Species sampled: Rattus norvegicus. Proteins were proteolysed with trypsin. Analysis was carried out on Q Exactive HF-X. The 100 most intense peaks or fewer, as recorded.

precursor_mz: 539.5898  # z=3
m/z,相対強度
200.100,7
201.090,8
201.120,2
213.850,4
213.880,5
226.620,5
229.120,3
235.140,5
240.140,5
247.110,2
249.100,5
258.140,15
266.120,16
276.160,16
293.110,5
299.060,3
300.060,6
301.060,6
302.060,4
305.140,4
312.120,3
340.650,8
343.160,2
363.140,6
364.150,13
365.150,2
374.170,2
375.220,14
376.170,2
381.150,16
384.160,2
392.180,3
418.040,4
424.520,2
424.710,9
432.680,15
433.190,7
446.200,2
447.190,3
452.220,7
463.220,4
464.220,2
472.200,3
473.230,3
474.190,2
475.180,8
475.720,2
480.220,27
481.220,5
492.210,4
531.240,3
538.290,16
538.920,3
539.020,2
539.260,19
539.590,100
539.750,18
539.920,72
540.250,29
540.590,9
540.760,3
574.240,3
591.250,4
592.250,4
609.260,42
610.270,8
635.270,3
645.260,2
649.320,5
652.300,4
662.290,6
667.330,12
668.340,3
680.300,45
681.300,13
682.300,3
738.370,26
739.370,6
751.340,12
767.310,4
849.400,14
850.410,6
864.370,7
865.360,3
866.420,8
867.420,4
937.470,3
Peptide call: HQDVEAAQAEYVEK (confidence 99%)
Molecular formula: C69H105N19O26 | Mass error: -0.2 ppm | Matched intensity: 72% | Bonds covered: 10 of 13 | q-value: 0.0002 | Organism: Rattus norvegicus | Termini: one end was not made by the enzyme | Residues the ladder does not order: H1-Q2, E10-Y11, E13-K14
Labelled peaks: 276.16 y2+ | 375.22 y3+ | 667.33 y5+ | 738.37 y6+ | 866.42 y7+ | 937.47 y8+ | 266.12 b2+ | 381.15 b3+ | 480.22 b4+ | 609.26 b5+ | 305.14 b5++ | 680.30 b6+ | 340.65 b6++ | 751.34 b7+ | 376.17 b7++ | 475.72 b9++ | 258.14 y2-H2O+ | 649.32 y5-H2O+ | 849.40 y7-NH3+ | 424.71 y7-H2O++ | 249.10 b2-NH3+ | 363.14 b3-H2O+ | 591.25 b5-H2O+ | 662.29 b6-H2O+ | 531.24 b10-H2O++ | 652.30 a6+ | 539.59 parent+++ | 229.12 int(VE) | 343.16 int(QDV) | 364.15 int(AEY) | 374.17 int(EYV-H2O) | 392.18 int(EYV) | 463.22 int(AEYV) | 472.20 int(QDVE) | 492.21 int(QAEY) | 365.15 int(AEY) isotope | 464.22 int(AEYV) isotope | 481.22 b4+ isotope | 539.92 parent+++ isotope | 540.25 parent+++ 2nd isotope | 681.30 b6+ isotope | 682.30 b6+ 2nd isotope | 739.37 y6+ isotope | 850.41 y7-NH3+ isotope | 867.42 y7+ isotope